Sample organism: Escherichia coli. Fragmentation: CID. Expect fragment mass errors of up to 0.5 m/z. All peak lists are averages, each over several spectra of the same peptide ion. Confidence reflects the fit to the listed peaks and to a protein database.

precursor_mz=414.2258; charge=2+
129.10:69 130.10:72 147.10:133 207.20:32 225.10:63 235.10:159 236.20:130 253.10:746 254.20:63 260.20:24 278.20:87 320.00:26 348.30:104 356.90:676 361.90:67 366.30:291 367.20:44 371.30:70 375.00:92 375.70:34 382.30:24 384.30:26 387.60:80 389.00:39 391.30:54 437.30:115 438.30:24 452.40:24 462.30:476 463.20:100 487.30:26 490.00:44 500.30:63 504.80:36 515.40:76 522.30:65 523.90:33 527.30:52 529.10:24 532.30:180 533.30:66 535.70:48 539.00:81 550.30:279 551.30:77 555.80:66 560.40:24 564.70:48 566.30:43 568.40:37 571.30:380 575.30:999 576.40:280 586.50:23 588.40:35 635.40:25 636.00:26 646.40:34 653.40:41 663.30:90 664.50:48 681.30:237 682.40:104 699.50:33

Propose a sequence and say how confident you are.
DHLALMK (high, 99%)

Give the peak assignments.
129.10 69 y1-H2O
130.10 72 y1-NH3
147.10 133 y1
207.20 32 unknown
225.10 63 a2
235.10 159 b2-H2O
236.20 130 unknown
253.10 746 b2
254.20 63 unknown
260.20 24 unknown
278.20 87 y2
320.00 26 unknown
348.30 104 unknown
356.90 676 y6²⁺
361.90 67 unknown
366.30 291 b3
367.20 44 b3 iso1
371.30 70 unknown
375.00 92 unknown
375.70 34 unknown
382.30 24 unknown
384.30 26 unknown
387.60 80 unknown
389.00 39 unknown
391.30 54 y3
437.30 115 b4
438.30 24 b4 iso1
452.40 24 unknown
462.30 476 y4
463.20 100 y4 iso1
487.30 26 unknown
490.00 44 unknown
500.30 63 unknown
504.80 36 unknown
515.40 76 unknown
522.30 65 a5
523.90 33 unknown
527.30 52 unknown
529.10 24 unknown
532.30 180 b5-H2O
533.30 66 b5-H2O iso1
535.70 48 unknown
539.00 81 unknown
550.30 279 b5
551.30 77 b5 iso1
555.80 66 unknown
560.40 24 unknown
564.70 48 unknown
566.30 43 unknown
568.40 37 unknown
571.30 380 unknown
575.30 999 y5
576.40 280 y5 iso1
586.50 23 unknown
588.40 35 unknown
635.40 25 unknown
636.00 26 unknown
646.40 34 unknown
653.40 41 a6
663.30 90 b6-H2O
664.50 48 unknown
681.30 237 b6
682.40 104 b6 iso1
699.50 33 unknown

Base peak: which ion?
m/z 575.30 represents y5, namely the last 5 residues (LALMK), charge 1+.

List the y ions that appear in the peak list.
y1, y2, y3, y4, y5 and y6.